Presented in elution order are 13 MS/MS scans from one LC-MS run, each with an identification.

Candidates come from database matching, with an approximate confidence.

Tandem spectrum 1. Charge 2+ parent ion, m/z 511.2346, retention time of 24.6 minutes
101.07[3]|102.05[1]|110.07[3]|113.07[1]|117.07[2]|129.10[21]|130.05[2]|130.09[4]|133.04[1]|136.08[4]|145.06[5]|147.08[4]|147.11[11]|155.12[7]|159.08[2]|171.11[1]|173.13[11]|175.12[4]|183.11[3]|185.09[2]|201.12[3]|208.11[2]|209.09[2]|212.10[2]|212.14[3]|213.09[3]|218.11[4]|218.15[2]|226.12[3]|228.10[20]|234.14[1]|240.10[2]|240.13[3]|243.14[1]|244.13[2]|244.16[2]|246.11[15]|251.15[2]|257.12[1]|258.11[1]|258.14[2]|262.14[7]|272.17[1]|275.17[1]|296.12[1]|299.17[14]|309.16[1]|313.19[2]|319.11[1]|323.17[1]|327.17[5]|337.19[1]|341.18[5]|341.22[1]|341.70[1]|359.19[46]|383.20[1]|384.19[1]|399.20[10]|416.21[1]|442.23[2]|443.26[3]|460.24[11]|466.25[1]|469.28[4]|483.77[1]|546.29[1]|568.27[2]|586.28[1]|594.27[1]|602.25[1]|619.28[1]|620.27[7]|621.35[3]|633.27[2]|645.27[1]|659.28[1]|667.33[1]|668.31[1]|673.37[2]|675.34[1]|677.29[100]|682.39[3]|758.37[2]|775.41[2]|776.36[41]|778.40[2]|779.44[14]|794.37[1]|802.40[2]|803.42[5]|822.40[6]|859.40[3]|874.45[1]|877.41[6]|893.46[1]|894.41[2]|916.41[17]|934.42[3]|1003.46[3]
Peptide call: SGTVGC(+57.02)TPDK (very high)
Mass error: +0.0 ppm
Bonds covered: 9 of 9
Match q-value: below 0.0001
Precursor neutral mass: 1020.455 Da
Order not fixed by the main ion series: none
Identified fragments:
147.11  y1
262.14  y2
359.19  y3
460.24  y4
620.27  y5
677.29  y6
776.36  y7
877.41  y8
934.42  y9
145.06  b2
246.11  b3
129.10  y1-H2O
130.09  y1-NH3
244.13  y2-H2O
341.18  y3-H2O
442.23  y4-H2O
602.25  y5-H2O
659.28  y6-H2O
859.40  y8-H2O
916.41  y9-H2O
228.10  b3-H2O
327.17  b4-H2O
384.19  b5-H2O
645.27  b7-H2O
117.07  a2
218.11  a3
159.08  internal-GT
173.13  internal-TV-CO
183.11  internal-TV-H2O
185.09  internal-PD-CO
201.12  internal-TV
213.09  internal-PD
240.13  internal-GTV-H2O
258.14  internal-GTV
319.11  internal-GC(+57.02)T
133.04  Imm-C(cam)

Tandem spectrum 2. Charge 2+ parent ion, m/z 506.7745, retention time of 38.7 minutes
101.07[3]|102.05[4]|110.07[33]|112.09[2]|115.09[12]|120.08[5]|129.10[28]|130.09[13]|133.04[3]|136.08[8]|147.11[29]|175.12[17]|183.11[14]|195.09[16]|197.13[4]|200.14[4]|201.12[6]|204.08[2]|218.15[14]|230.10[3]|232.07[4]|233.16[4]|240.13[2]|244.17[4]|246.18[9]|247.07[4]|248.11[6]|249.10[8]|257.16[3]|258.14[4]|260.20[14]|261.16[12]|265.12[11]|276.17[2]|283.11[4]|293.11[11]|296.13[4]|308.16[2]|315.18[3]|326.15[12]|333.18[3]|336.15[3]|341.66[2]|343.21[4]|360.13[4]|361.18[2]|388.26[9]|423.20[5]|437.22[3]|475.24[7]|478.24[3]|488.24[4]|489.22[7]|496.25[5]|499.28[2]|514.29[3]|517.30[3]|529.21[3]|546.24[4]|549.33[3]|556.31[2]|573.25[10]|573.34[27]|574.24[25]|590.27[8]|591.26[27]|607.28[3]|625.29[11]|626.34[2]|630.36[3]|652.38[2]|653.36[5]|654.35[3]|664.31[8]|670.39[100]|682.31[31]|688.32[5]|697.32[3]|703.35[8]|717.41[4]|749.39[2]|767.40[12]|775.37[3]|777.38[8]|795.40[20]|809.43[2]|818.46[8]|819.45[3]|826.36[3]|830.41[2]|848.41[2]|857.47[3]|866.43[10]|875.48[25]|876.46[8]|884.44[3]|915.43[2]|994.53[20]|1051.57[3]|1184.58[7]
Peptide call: HGTSLEGLAK (very high)
Mass error: -0.5 ppm
Bonds covered: 8 of 9
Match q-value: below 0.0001
Precursor neutral mass: 1011.534 Da
Order not fixed by the main ion series: S4-L5
Identified fragments:
147.11  y1
218.15  y2
388.26  y4
517.30  y5
717.41  y7
818.46  y8
875.48  y9
195.09  b2
296.13  b3
496.25  b5
625.29  b6
682.31  b7
341.66  b7 2+
795.40  b8
866.43  b9
129.10  y1-H2O
130.09  y1-NH3
200.14  y2-H2O
201.12  y2-NH3
499.28  y5-H2O
857.47  y9-H2O
478.24  b5-H2O
607.28  b6-H2O
664.31  b7-H2O
777.38  b8-H2O
767.40  a8
102.05  Imm-E
110.07  Imm-H

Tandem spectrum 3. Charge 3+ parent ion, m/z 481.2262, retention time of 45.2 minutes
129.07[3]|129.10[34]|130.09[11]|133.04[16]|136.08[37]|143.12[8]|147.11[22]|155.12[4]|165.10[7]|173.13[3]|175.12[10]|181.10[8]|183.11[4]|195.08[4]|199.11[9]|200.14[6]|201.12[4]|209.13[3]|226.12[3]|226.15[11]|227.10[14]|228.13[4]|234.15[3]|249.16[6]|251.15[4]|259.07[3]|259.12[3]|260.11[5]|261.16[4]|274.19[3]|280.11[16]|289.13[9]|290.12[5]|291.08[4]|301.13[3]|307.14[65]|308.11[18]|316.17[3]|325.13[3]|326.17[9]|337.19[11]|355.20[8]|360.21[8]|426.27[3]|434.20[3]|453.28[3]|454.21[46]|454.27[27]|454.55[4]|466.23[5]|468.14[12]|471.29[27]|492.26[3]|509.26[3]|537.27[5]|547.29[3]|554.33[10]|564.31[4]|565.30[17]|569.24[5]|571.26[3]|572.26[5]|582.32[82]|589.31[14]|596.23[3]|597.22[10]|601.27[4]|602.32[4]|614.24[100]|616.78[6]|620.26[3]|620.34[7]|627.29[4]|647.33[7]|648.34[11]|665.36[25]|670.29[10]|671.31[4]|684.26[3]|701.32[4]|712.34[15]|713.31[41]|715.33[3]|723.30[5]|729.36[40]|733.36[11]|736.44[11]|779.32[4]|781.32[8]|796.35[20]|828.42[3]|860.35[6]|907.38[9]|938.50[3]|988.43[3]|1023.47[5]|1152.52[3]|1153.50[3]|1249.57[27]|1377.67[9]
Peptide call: KPEVQM(+15.99)VC(+57.02)FC(+57.02)K (very high)
Mass error: +0.3 ppm
Bonds covered: 9 of 10
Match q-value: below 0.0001
Precursor neutral mass: 1440.657 Da
Order not fixed by the main ion series: K1-P2
Identified fragments:
147.11  y1
307.14  y2
454.21  y3
614.24  y4
713.31  y5
860.35  y6
226.15  b2
355.20  b3
454.27  b4
582.32  b5
729.36  b6
129.10  y1-H2O
130.09  y1-NH3
289.13  y2-H2O
290.12  y2-NH3
596.23  y4-H2O
597.22  y4-NH3
796.35  y6-CH4SO
1023.47  y8-CH4SO
1152.52  y9-CH4SO
1249.57  y10-CH4SO
209.13  b2-NH3
337.19  b3-H2O
564.31  b5-H2O
565.30  b5-NH3
665.36  b6-CH4SO
712.34  b6-NH3
426.27  a4
554.33  a5
199.11  internal-PE-CO
200.14  internal-VQ-CO
227.10  internal-PE
228.13  internal-VQ
260.11  internal-VC(+57.02)
280.11  internal-C(+57.02)F-CO
308.11  internal-C(+57.02)F
326.17  internal-PEV
468.14  internal-C(+57.02)FC(+57.02)
133.04  Imm-C(cam)

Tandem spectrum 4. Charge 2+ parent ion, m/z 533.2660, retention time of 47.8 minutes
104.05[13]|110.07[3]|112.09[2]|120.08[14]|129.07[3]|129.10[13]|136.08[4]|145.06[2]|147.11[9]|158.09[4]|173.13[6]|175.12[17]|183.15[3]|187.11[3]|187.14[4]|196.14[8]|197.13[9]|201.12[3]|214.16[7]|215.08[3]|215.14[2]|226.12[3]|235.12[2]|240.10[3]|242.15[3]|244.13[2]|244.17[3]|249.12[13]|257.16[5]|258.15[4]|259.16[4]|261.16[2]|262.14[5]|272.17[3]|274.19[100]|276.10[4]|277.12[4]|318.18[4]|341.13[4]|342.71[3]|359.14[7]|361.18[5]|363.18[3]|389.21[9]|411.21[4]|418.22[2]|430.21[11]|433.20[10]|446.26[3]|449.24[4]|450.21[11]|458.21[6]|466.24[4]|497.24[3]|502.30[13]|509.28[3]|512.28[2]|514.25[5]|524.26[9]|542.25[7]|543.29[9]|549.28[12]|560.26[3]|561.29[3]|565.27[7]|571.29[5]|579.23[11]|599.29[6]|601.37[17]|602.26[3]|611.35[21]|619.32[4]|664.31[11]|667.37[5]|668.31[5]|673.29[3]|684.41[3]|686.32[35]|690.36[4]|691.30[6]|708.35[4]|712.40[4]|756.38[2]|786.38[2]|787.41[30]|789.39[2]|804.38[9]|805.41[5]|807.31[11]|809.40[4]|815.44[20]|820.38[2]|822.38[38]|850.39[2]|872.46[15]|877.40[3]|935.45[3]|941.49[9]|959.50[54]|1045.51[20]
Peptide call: QQTFDAIDK (high)
Mass error: +3.4 ppm
Bonds covered: 7 of 8
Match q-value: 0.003
Precursor neutral mass: 1064.517 Da
Order not fixed by the main ion series: none
Identified fragments:
147.11  y1
262.14  y2
446.26  y4
561.29  y5
708.35  y6
809.40  y7
691.30  b6
129.10  y1-H2O
244.13  y2-H2O
240.10  b2-NH3
602.26  b5-H2O
673.29  b6-H2O
786.38  b7-H2O
524.26  parent-H2O 2+
120.08  Imm-F

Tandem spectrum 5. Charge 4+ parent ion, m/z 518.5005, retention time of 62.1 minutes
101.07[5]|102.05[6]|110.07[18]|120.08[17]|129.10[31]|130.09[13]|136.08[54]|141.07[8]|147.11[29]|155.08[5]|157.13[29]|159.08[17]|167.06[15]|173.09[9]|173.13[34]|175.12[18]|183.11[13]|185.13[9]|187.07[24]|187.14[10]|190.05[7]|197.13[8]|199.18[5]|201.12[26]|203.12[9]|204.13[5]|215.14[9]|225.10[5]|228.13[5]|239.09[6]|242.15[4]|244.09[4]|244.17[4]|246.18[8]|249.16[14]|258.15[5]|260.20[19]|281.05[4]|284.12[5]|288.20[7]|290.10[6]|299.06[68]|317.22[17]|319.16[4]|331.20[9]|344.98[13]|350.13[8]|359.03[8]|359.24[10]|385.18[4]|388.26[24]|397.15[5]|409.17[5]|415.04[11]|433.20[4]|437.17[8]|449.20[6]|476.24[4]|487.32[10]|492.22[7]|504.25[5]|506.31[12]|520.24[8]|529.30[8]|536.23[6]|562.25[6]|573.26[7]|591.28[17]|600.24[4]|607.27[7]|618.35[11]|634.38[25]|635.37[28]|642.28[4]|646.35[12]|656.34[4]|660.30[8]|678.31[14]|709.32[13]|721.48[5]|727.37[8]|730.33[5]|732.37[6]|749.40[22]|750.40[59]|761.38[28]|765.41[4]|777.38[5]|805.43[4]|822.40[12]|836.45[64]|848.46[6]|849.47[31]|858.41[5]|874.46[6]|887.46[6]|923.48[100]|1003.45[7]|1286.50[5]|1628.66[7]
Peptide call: ALLNNSHYYHMAHSGDLK (high)
Mass error: -0.6 ppm
Bonds covered: 6 of 17
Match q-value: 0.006
Precursor neutral mass: 2069.973 Da
Order not fixed by the main ion series: A1-L2, L3-H10, H13-D16
Identified fragments:
147.11  y1
260.20  y2
656.34  y6
727.37  y7
858.41  y8
185.13  b2
129.10  y1-H2O
130.09  y1-NH3
732.37  b7-H2O
157.13  a2
110.07  Imm-H
136.08  Imm-Y

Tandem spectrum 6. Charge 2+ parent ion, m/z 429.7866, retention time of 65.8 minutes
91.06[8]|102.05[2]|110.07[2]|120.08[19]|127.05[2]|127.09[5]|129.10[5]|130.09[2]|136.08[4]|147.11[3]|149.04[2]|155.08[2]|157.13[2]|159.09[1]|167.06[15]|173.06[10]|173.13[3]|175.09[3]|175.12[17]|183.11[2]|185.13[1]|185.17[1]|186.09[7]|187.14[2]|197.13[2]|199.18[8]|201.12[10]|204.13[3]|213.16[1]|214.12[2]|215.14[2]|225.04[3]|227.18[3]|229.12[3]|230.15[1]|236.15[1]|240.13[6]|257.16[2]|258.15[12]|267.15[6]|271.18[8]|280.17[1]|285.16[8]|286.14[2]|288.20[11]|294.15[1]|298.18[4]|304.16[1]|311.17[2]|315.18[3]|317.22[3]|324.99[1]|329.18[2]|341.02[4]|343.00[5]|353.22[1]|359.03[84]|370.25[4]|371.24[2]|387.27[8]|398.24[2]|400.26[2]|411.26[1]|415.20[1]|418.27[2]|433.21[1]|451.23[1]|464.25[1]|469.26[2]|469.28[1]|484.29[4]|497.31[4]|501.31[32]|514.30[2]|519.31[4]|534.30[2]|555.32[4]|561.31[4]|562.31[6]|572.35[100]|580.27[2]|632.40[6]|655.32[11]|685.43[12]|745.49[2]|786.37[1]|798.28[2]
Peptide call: LLITTIGK (high)
Mass error: +0.0 ppm
Bonds covered: 7 of 7
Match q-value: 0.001
Precursor neutral mass: 857.559 Da
Order not fixed by the main ion series: none
Identified fragments:
147.11  y1
204.13  y2
317.22  y3
418.27  y4
519.31  y5
632.40  y6
745.49  y7
227.18  b2
129.10  y1-H2O
130.09  y1-NH3
400.26  y4-H2O
201.12  y4-NH3 2+
199.18  a2

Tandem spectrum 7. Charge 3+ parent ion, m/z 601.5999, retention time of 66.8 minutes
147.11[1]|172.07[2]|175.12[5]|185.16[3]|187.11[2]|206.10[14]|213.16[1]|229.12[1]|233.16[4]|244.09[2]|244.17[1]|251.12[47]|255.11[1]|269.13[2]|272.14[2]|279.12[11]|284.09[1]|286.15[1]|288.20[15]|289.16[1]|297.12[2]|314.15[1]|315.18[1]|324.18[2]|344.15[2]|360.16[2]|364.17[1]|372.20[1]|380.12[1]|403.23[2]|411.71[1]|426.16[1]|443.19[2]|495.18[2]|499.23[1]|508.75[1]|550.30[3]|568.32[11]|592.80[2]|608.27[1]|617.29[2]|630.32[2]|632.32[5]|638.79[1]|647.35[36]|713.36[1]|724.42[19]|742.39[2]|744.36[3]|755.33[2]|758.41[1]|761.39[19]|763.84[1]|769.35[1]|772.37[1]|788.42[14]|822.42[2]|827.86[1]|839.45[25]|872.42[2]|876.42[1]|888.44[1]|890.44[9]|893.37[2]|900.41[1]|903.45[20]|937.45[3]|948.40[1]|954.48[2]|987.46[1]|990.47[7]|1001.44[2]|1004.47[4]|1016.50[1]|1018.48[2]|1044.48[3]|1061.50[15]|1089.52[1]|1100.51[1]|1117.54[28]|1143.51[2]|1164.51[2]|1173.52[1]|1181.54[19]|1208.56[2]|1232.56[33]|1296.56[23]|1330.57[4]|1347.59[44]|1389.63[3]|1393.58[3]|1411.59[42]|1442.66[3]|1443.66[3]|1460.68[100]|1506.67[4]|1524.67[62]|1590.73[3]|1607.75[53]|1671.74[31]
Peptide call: MFLDDYDDRPVM(+15.99)NR (very high)
Mass error: +0.8 ppm
Bonds covered: 10 of 13
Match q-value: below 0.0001
Precursor neutral mass: 1801.778 Da
Order not fixed by the main ion series: Y6-D7, P10-M12
Identified fragments:
175.12  y1
289.16  y2
632.32  y5
788.42  y6
903.45  y7
1181.54  y9
1296.56  y10
1411.59  y11
1524.67  y12
1671.74  y13
279.12  b2
272.14  y2-NH3
372.20  y3-CH4SO
568.32  y5-CH4SO
724.42  y6-CH4SO
839.45  y7-CH4SO
954.48  y8-CH4SO
1001.44  y8-NH3
1117.54  y9-CH4SO
1164.51  y9-NH3
1232.56  y10-CH4SO
1347.59  y11-CH4SO
1393.58  y11-H2O
1460.68  y12-CH4SO
1506.67  y12-H2O
1607.75  y13-CH4SO
827.86  y13-NH3 2+
251.12  a2
344.15  internal-LDD
Probable second peptide in the scan: AAGNENPFDLR [z=2] - y2 288.20, b4 314.15, y3 403.23, b5 443.19, y4 550.30, y5 647.35, y6 761.39, y7 890.44, y8 1004.47, y9 1061.50

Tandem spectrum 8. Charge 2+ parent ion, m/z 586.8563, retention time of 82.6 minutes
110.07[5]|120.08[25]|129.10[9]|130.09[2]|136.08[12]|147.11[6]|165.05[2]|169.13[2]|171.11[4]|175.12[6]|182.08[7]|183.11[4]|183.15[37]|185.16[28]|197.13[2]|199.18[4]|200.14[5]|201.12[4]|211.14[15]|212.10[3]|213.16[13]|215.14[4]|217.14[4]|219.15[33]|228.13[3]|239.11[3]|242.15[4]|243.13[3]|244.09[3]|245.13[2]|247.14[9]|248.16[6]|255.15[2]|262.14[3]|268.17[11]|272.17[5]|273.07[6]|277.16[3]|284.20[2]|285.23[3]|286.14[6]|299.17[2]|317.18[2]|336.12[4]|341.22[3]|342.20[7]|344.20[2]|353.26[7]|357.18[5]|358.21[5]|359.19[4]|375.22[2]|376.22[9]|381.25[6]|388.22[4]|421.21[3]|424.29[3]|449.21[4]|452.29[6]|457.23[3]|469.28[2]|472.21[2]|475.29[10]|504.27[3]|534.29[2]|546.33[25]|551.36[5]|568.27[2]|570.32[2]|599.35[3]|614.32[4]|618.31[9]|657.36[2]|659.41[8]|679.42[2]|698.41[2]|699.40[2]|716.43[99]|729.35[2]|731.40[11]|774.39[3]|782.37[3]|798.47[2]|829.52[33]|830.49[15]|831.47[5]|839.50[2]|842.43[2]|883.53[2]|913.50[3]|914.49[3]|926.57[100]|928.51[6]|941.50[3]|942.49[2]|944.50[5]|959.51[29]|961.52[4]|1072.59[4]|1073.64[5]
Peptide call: VFPLGIAVQTK (very high)
Mass error: +1.3 ppm
Bonds covered: 10 of 10
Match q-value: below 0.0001
Precursor neutral mass: 1171.698 Da
Order not fixed by the main ion series: none
Identified fragments:
147.11  y1
248.16  y2
376.22  y3
475.29  y4
546.33  y5
659.41  y6
716.43  y7
829.52  y8
926.57  y9
1073.64  y10
247.14  b2
344.20  b3
129.10  y1-H2O
130.09  y1-NH3
358.21  y3-H2O
359.19  y3-NH3
699.40  y7-NH3
219.15  a2
171.11  internal-LG
183.15  internal-PL-CO
200.14  internal-VQ-CO
211.14  internal-PL
217.14  internal-FP-CO
228.13  internal-VQ
242.15  internal-GIA
245.13  internal-FP
268.17  internal-PLG
284.20  internal-LGI
299.17  internal-AVQ
341.22  internal-GIAV
381.25  internal-PLGI
452.29  internal-PLGIA
551.36  internal-PLGIAV
120.08  Imm-F
Probable second peptide in the scan: VLEVLNELDK [z=2] - b2 213.16, y2 262.14, b3 342.20, y3 375.22, y5 618.31, y6 731.40, y8 959.51, y9 1072.59

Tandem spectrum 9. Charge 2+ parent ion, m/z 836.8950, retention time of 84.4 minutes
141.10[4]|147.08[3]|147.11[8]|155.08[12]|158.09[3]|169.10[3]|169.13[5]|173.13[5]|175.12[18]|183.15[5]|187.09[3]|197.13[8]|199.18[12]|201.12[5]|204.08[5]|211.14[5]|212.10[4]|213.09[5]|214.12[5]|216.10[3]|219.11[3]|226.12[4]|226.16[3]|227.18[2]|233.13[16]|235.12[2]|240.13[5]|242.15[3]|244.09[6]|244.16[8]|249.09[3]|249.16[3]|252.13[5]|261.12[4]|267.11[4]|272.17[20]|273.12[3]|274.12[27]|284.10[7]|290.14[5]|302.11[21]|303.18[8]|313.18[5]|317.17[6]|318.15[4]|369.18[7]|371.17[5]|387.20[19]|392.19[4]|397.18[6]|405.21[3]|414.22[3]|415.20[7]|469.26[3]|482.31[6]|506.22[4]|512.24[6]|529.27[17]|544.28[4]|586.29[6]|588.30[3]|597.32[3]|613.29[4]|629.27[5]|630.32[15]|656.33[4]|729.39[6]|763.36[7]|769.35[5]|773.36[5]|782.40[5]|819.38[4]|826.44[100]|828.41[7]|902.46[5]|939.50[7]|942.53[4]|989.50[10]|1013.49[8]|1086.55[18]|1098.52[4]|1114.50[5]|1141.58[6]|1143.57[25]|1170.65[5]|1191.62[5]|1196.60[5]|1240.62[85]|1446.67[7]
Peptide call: DWMPGPYPVTPEQR (very high)
Mass error: +2.3 ppm
Bonds covered: 11 of 13
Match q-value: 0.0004
Precursor neutral mass: 1671.775 Da
Order not fixed by the main ion series: D1-W2, P11-E12
Identified fragments:
175.12  y1
303.18  y2
529.27  y4
630.32  y5
729.39  y6
826.44  y7
989.50  y8
1086.55  y9
1143.57  y10
1240.62  y11
302.11  b2
158.09  y1-NH3
415.20  y3-NH3
512.24  y4-NH3
613.29  y5-NH3
405.21  y7-NH3 2+
284.10  b2-H2O
274.12  a2
155.08  internal-PG
169.13  internal-PV-CO
173.13  internal-VT-CO
197.13  internal-PV
201.12  internal-VT
233.13  internal-PY-CO
252.13  internal-PGP
261.12  internal-PY
318.15  internal-GPY

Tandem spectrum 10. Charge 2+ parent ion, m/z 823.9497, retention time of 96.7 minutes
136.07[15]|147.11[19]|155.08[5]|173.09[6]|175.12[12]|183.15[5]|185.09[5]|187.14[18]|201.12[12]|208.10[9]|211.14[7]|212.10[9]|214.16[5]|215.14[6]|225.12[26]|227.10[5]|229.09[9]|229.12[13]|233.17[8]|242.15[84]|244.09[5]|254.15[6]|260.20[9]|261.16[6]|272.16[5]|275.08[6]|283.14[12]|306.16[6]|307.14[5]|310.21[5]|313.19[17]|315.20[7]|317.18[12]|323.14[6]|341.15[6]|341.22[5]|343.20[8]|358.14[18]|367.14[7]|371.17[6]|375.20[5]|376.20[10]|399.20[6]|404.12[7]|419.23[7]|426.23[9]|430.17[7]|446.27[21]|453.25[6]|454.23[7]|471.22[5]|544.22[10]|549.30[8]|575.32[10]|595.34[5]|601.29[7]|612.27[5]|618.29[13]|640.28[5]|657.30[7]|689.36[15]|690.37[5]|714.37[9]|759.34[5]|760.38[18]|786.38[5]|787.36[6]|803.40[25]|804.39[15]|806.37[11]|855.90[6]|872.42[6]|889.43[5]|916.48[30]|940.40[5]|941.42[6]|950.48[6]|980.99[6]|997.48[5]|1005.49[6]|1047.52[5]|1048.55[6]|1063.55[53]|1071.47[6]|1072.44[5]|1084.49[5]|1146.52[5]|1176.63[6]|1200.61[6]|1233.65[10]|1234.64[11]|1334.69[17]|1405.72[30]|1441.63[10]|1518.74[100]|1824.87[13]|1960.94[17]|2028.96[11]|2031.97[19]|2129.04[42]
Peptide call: IQATGIFINNEWLK (very high)
Mass error: +1.2 ppm
Bonds covered: 12 of 13
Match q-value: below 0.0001
Precursor neutral mass: 1645.885 Da
Order not fixed by the main ion series: I1-Q2
Identified fragments:
147.11  y1
260.20  y2
446.27  y3
575.32  y4
689.36  y5
803.40  y6
916.48  y7
1063.55  y8
1176.63  y9
1233.65  y10
1334.69  y11
1405.72  y12
242.15  b2
313.19  b3
786.38  y6-NH3
225.12  b2-NH3
453.25  b5-H2O
454.23  b5-NH3
714.37  b7-NH3
214.16  a2
343.20  internal-ATGI
358.14  internal-NNE
430.17  internal-NEW
471.22  internal-INNE
544.22  internal-NNEW
1234.64  y10 iso1

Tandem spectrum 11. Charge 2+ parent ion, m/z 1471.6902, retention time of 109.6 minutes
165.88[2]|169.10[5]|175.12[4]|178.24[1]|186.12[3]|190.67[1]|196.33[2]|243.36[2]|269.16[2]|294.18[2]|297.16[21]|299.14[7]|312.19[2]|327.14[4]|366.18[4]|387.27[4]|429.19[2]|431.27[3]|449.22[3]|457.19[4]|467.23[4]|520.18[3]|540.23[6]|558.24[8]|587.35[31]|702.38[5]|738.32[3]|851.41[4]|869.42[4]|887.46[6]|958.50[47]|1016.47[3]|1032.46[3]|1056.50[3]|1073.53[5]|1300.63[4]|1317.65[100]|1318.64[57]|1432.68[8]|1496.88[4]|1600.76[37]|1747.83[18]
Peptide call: YYPAQC(+57.02)TPTIFPADPFDANADAEVLR (high)
Mass error: +2.2 ppm
Bonds covered: 12 of 25
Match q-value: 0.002
Precursor neutral mass: 2941.366 Da
Order not fixed by the main ion series: P3-I10, P12-A13, P15-F16, N19-A20, A22-E23, V24-L25
Identified fragments:
175.12  y1
387.27  y3
587.35  y5
702.38  y6
887.46  y8
958.50  y9
1073.53  y10
1317.65  y12
1432.68  y13
1600.76  y15
1747.83  y16
327.14  b2
1056.50  y10-NH3
1300.63  y12-NH3
299.14  a2
169.10  internal-PA
294.18  internal-PTI-H2O
297.16  internal-PAQ
312.19  internal-PTI
457.19  internal-PAQC(+57.02)
558.24  internal-PAQC(+57.02)T

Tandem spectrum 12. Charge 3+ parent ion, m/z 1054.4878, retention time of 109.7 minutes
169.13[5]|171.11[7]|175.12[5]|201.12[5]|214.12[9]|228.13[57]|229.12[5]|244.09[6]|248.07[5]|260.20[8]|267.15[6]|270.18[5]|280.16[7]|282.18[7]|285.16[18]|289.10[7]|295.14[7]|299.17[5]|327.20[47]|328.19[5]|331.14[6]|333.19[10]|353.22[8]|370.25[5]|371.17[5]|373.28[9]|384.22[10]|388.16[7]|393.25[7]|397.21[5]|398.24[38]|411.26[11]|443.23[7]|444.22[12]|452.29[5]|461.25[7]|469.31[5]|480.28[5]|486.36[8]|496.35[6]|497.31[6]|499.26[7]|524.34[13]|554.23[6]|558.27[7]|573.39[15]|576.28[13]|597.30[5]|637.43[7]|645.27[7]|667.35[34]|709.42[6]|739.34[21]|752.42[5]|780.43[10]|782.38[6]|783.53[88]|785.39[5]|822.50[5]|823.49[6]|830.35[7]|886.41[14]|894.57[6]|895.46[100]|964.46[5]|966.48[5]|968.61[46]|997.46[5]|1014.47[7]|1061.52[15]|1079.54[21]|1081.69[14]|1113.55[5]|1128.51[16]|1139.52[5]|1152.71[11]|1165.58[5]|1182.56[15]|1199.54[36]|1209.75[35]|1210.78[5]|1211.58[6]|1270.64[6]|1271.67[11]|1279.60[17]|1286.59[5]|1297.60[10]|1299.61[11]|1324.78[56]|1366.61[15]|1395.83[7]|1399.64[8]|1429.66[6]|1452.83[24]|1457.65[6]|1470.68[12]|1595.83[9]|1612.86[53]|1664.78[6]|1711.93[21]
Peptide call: IDNRPALDPSMSC(+57.02)YAATVANQFYDQWK (very high)
Mass error: +1.0 ppm
Bonds covered: 18 of 26
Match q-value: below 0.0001
Precursor neutral mass: 3160.442 Da
Order not fixed by the main ion series: I1-D2, N3-R4, P5-A6, P9-S10, M11-S12, Y14-A15, T17-V18, W26-K27
Identified fragments:
333.19  y2
461.25  y3
576.28  y4
739.34  y5
886.41  y6
1014.47  y7
1128.51  y8
1199.54  y9
1399.64  y11
1470.68  y12
229.12  b2
499.26  b4
667.35  b6
780.43  b7
895.46  b8
1079.54  b10
1297.60  b12
1457.65  b13
443.23  y3-H2O
444.22  y3-NH3
558.27  y4-H2O
997.46  y7-NH3
1061.52  b10-H2O
1279.60  b12-H2O
201.12  a2
282.18  internal-PAL
285.16  internal-VAN
397.21  internal-PALD
554.23  internal-QFYD

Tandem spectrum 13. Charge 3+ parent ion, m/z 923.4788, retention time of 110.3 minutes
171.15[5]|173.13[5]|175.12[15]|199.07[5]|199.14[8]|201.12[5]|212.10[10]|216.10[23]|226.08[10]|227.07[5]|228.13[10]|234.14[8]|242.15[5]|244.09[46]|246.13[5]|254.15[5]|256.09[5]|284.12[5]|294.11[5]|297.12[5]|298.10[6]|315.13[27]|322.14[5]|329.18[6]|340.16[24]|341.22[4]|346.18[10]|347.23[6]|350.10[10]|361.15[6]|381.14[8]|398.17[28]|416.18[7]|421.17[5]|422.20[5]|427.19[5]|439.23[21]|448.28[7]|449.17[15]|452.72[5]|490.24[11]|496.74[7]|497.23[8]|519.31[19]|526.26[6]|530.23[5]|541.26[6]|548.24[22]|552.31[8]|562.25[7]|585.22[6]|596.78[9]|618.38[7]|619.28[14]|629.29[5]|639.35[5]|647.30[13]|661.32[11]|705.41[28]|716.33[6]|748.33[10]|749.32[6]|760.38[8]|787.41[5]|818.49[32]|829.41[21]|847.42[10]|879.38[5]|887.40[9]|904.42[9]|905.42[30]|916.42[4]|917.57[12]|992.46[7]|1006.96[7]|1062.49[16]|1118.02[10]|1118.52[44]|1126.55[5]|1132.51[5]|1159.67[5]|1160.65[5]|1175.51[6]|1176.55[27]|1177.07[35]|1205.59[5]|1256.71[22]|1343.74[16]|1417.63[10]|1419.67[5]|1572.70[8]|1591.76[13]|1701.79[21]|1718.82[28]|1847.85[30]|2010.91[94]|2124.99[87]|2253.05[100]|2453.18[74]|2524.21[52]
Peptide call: VVM(+15.99)SDVLSYAAC(+57.02)LSPNQVISVATLSK (very high)
Mass error: +0.3 ppm
Bonds covered: 17 of 25
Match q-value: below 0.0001
Precursor neutral mass: 2767.415 Da
Order not fixed by the main ion series: S4-D5, Y9-L13, N16-Q17, S25-K26
Identified fragments:
234.14  y2
347.23  y3
448.28  y4
519.31  y5
618.38  y6
705.41  y7
818.49  y8
917.57  y9
1159.67  y11
1256.71  y12
1343.74  y13
199.14  b2
346.18  b3
548.24  b5
647.30  b6
760.38  b7
847.42  b8
530.23  b5-H2O
629.29  b6-H2O
829.41  b8-H2O
992.46  b9-H2O
1591.76  b15-H2O
171.15  a2

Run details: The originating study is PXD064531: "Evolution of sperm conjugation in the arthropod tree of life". Experimental condition: organism: Cuerna striata; material: spermatostyles (pooled from several males); extract: SDS-PAGE gel slice, in-gel tryptic digest; fraction: gel slice 4. Protein digestion was performed with trypsin. Measured on Orbitrap Fusion Lumos.